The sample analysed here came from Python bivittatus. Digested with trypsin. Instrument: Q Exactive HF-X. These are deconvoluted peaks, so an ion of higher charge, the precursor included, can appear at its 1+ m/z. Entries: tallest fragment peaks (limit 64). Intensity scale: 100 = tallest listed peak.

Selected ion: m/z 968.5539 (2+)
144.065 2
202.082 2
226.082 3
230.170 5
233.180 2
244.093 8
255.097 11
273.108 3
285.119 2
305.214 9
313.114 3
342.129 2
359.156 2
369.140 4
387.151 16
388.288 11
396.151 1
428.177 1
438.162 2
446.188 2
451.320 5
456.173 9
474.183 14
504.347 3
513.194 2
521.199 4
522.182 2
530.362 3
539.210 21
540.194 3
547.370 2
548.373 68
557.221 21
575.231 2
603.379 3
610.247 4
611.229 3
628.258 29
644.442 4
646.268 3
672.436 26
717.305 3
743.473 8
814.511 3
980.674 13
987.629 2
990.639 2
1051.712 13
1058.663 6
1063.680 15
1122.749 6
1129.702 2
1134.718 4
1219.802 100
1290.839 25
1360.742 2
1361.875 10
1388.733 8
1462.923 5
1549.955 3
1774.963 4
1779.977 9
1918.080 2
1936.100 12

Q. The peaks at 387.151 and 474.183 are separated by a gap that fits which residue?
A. Gap 87.032: serine (S), residue mass 87.032.

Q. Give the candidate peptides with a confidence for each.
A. (+42.01)-TENSTAAPAAK(+304.21)PK(+304.21)
Assignment confidence: 99%

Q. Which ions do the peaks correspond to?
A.
144.065 b1
202.082 internal-NS
226.082 internal-EN-H2O
244.093 internal-EN
255.097 b2-H2O
273.108 b2
305.214 intact tag
359.156 a3
369.140 b3-H2O
387.151 b3
446.188 a4
451.320 y1
456.173 b4-H2O
474.183 b4
504.347 internal-AK(+304.21)
530.362 y2-H2O
548.373 y2
557.221 b5-H2O
575.231 b5
628.258 b6-H2O
646.268 b6
672.436 internal-PAAK(+304.21)
717.305 b7
980.674 y3
1051.712 y4
1122.749 y5
1219.802 y6
1290.839 y7
1360.742 a11
1361.875 y8
1388.733 b11
1462.923 y9
1549.955 y10
1936.100 precursor